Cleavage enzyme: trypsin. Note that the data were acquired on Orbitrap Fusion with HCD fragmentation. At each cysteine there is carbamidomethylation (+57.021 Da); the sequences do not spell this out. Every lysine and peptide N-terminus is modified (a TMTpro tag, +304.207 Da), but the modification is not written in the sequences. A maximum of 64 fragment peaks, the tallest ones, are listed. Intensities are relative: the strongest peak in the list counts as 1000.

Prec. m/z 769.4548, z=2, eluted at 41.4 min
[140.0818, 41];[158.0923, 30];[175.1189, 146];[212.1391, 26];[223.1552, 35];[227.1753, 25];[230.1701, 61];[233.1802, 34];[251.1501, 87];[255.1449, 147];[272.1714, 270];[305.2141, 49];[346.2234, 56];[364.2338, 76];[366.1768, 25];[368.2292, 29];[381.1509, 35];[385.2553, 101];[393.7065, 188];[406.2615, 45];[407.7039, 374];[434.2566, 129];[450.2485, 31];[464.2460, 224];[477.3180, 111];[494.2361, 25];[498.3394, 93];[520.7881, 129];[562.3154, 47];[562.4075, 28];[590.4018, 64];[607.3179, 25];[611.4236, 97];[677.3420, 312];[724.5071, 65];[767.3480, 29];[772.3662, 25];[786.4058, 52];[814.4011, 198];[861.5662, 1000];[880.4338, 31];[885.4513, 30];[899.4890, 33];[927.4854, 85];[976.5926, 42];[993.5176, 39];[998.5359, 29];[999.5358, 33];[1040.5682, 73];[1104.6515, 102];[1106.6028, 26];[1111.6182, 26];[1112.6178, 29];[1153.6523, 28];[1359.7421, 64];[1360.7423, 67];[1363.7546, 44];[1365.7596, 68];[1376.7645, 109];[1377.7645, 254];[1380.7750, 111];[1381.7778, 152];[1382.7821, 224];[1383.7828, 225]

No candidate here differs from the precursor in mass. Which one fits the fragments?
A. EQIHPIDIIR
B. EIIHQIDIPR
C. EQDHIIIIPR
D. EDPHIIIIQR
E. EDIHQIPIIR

C

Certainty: high
Labelled peaks:
158.0923	y1-NH3
175.1189	y1
223.1552	internal HI-CO
227.1753	internal II
251.1501	internal HI
255.1449	y2-NH3
272.1714	y2
305.2141	cleaved tag
364.2338	internal HII
366.1768	internal DHI
368.2292	y3-NH3
381.1509	internal QDH
385.2553	y3
406.2615	a1
434.2566	b1
464.2460	b5^2
477.3180	internal HIII
494.2361	internal QDHI
498.3394	y4
520.7881	b6^2
562.3154	b2
611.4236	y5
677.3420	b3
724.5071	y6
786.4058	a4
814.4011	b4
861.5662	y7
899.4890	a5
927.4854	b5
976.5926	y8
1040.5682	b6
1104.6515	y9
1153.6523	b7